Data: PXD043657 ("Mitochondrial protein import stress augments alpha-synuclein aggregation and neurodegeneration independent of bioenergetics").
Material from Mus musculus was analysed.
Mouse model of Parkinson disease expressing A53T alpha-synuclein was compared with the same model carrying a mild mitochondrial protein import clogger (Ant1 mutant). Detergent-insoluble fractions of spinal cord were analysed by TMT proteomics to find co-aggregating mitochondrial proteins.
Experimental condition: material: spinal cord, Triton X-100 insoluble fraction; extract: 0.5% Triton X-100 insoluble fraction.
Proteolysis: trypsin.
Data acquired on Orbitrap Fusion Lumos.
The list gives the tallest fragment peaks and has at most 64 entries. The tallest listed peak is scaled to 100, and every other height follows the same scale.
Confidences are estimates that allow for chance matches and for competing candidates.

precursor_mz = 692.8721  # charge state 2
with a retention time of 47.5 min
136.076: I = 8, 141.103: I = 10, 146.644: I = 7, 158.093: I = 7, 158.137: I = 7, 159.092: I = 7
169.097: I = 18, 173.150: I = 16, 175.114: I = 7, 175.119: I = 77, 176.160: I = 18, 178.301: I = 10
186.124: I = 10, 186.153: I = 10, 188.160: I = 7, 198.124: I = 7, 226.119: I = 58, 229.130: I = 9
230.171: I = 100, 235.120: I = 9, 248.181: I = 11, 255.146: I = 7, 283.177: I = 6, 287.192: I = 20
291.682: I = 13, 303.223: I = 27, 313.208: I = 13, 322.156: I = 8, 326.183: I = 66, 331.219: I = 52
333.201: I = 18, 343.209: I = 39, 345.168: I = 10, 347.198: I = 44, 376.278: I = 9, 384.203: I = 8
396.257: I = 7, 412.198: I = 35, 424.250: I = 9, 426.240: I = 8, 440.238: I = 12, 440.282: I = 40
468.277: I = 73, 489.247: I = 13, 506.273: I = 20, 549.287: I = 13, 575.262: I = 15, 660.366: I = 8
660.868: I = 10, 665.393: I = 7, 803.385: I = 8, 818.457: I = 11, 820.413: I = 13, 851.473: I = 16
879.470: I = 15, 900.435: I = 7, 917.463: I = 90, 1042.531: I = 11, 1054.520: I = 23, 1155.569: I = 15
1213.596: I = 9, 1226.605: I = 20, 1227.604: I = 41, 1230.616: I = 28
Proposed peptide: [TMT6plex]-THPQWYPAR (99%)
Formula: C62[13C]4H94N17[15N]O15 | Calculated mass: 1383.7251 Da | Error: +3.3 ppm | Share of listed intensity explained: 70% | Cleavages seen: 7 of 8 | Species: Mus musculus | Neutral mass: 1383.730 Da | Residues the ladder does not order: P7-A8
Fragment ions: 136.076 [immonium Y] | 141.103 [PA-CO internal] | 158.093 [y1-NH3] | 159.092 [immonium W] | 169.097 [PA internal] | 175.119 [y1] | 198.124 [PQ-CO internal] | 226.119 [PQ internal] | 229.130 [y2-NH3] | 230.171 [intact tag] | 235.120 [HP internal] | 303.223 [a1] | 326.183 [y3-NH3] | 331.219 [b1] | 343.209 [y3] | 347.198 [b4^2] | 412.198 [PQW internal] | 440.238 [b5^2] | 440.282 [a2] | 468.277 [b2] | 489.247 [y4-NH3] | 506.273 [y4] | 575.262 [PQWY internal] | 803.385 [y6-NH3] | 820.413 [y6] | 851.473 [a5] | 879.470 [b5] | 900.435 [y7-NH3] | 917.463 [y7] | 1042.531 [b6] | 1054.520 [y8]